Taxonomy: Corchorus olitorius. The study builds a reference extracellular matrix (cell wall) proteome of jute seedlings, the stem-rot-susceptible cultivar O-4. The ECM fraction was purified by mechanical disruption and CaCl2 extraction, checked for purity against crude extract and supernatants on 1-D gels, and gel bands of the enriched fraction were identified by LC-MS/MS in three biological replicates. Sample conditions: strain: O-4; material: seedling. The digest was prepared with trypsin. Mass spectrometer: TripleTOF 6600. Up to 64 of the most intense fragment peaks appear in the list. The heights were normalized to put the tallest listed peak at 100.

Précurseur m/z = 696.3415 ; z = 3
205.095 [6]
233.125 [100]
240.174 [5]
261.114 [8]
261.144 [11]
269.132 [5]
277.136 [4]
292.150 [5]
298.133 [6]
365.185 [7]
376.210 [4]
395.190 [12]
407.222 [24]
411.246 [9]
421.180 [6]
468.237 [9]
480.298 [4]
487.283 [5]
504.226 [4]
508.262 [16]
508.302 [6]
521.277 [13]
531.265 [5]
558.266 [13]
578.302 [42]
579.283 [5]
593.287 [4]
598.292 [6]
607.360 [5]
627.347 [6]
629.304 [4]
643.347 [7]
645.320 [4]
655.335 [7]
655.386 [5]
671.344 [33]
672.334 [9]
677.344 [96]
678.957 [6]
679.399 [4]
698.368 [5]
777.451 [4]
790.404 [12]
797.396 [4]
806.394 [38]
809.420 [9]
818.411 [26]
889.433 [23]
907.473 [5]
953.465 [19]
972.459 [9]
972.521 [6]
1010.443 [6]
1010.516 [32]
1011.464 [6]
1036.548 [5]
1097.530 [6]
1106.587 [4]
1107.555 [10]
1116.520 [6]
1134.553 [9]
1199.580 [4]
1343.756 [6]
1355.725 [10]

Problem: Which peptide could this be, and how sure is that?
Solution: YPPEALFATSGFEVGNPYK
Confidence in the match: high, 99%

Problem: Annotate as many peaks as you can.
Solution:
mz,ion
205.10,int. GF
233.13,a2
261.11,b2
261.14,y4^2
395.19,y7-NH3^2
407.22,y3
468.24,y8-H2O^2
504.23,y4-NH3
521.28,y4
558.27,b5
578.30,y5
643.35,a6
671.34,b6
677.34,y6
790.40,a7
806.39,y7
818.41,b7
889.43,b8
953.47,y8
972.46,b9-H2O
1010.52,y9
1097.53,y10
1116.52,b11-H2O
1134.55,b11

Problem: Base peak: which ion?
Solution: m/z: 233.125 | Ion: a2 | Description: the first 2 residues (YP), charge 1+, minus CO

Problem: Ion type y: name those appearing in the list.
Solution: y3, y4, y5, y6, y7, y8, y9 and y10.